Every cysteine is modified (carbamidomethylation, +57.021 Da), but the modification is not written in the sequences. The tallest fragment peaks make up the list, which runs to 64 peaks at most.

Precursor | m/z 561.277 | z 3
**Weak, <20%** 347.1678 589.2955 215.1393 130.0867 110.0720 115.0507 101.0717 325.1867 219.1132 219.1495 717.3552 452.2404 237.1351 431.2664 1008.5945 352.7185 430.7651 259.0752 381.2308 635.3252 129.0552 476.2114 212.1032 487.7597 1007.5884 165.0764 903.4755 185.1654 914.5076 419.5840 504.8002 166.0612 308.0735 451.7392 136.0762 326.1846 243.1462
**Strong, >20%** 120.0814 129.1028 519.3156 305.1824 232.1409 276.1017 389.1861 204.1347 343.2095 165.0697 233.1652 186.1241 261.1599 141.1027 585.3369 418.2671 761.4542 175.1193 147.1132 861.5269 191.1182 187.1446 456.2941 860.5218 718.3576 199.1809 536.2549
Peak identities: y1 +R = 175.1193 | y3 +PA = 343.2095 | y4 +L = 456.2941 | y5 +E = 585.3369 | y7 +SK(gg) = 914.5076 | b2 +M(ox)C = 308.0735 | y3-NH3 = 326.1846
Best match: M(ox)CSLM(ox)LSK(gg)ELPAR
Confidence in the match: 90%
Formula: C68H120N20O23S3 | Calculated mass: 1680.7997 Da | Matched intensity: 10% | Bond coverage: 6 of 12 | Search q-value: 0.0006 | Protein match: Eukaryotic translation initiation factor 4 gamma 2 (EIF4G2, P78344) | Species: Homo sapiens

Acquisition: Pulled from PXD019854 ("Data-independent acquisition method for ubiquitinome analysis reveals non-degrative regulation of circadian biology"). Sample organism: Homo sapiens. The proteins were cleaved with trypsin. Instrument: Q Exactive, HCD.